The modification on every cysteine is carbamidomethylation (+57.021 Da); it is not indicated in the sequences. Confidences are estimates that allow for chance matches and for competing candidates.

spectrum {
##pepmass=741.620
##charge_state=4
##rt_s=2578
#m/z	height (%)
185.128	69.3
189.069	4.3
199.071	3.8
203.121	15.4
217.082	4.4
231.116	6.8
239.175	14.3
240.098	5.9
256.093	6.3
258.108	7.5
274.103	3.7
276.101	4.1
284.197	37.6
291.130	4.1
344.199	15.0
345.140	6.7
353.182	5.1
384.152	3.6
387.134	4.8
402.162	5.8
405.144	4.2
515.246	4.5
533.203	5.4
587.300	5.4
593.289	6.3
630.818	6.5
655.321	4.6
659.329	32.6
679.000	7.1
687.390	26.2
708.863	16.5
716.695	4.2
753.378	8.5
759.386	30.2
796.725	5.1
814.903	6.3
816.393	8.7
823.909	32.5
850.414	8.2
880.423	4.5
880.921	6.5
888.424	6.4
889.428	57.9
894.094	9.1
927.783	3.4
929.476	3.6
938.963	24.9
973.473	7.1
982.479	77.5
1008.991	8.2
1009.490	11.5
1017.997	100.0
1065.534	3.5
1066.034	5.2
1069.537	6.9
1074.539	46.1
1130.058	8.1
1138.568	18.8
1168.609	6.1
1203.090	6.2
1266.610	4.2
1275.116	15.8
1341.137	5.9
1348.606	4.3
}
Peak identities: 185.128: b2; 189.069: internal MG; 199.071: internal SE-H2O; 203.121: internal VM-CO; 217.082: internal SE; 231.116: internal VM; 240.098: internal EQ-H2O; 256.093: internal GSE-H2O; 258.108: internal EQ; 274.103: internal GSE; 276.101: internal MGS; 284.197: b3; 344.199: y6++; 345.140: internal SEQ; 402.162: internal GSEQ; 405.144: internal MGSE; 587.300: y11++; 593.289: y17+++; 630.818: y12++; 655.321: y19+++; 659.329: y13++; 679.000: y20+++; 687.390: y6; 708.863: y14++; 716.695: y21+++; 759.386: y15++; 814.903: y16-H2O++; 816.393: b8; 823.909: y16++; 850.414: y25+++; 880.423: y17-H2O++; 880.921: y17-NH3++; 889.428: y17++; 894.094: y26+++; 929.476: b9; 938.963: y18++; 973.473: y19-H2O++; 982.479: y19++; 1008.991: y20-H2O++; 1009.490: y20-NH3++; 1017.997: y20++; 1065.534: y21-H2O++; 1066.034: y21-NH3++; 1069.537: b11-H2O; 1074.539: y21++; 1130.058: y22-NH3++; 1138.568: y22++; 1168.609: b12-H2O; 1203.090: y23++; 1266.610: y25-NH3++; 1275.116: y25++
Suggested sequence: IAVMGSEQLASVMETVGSGKGEN[Deamidated]GGLRER (prob. 95%)
Modified residues: deamidation on N23 | Molecular formula: C121H207N37O45S2 | Calculated monoisotopic mass: 2962.4488 Da | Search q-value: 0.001 | Source protein: methylcrotonoyl-CoA carboxylase (CTHT_0013320, G0S1E6) | Observed mass: 2962.451 Da | Order not fixed by the main ion series: I1-A2, G5-S6, G19-N23, G24-R29

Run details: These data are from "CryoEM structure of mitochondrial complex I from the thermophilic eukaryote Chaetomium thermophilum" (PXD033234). Derived from Thermochaetoides thermophila. Conditions of this sample: material: purified mitochondrial complex I. Peptides were produced with trypsin as the protease. Fragmentation was carried out by HCD, with Orbitrap Fusion Lumos as the instrument.